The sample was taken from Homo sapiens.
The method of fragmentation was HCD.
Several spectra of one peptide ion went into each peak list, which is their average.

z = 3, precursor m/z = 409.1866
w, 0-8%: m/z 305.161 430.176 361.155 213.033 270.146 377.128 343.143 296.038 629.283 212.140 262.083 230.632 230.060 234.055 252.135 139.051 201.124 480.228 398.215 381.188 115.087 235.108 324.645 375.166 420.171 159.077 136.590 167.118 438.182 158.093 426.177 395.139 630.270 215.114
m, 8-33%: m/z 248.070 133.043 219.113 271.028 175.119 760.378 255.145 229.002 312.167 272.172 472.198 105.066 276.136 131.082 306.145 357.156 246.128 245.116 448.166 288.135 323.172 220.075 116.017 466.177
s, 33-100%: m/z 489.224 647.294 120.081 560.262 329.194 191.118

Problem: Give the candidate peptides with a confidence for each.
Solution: AFSC[+57.0215]ISAC[+57.0215]GPR, probability 0.99

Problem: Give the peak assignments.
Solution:
- F immonium, 120.08
- int(SA-28), 131.08
- C(cam) immonium, 133.04
- y2^2, 136.59
- y1-17, 158.09
- int(SA), 159.08
- y1, 175.12
- a2, 191.12
- int(IS), 201.12
- b2, 219.11
- int(SC[+57.0215]-28), 220.08
- int(SC[+57.0215]-18), 230.06
- int(FS), 235.11
- y4^2, 245.12
- int(SC[+57.0215]), 248.07
- y2-17, 255.15
- y2, 272.17
- b3-18, 288.14
- b3, 306.15
- y3-17, 312.17
- y3, 329.19
- int(SC[+57.0215]I-18), 343.14
- int(SC[+57.0215]I), 361.16
- int(FSC[+57.0215]-18), 377.13
- int(FSC[+57.0215]), 395.14
- a4, 438.18
- b4-18, 448.17
- b4, 466.18
- y4-17, 472.20
- y4, 489.22
- y5, 560.26
- y6-18, 629.28
- y6-17, 630.27
- y6, 647.29
- y7, 760.38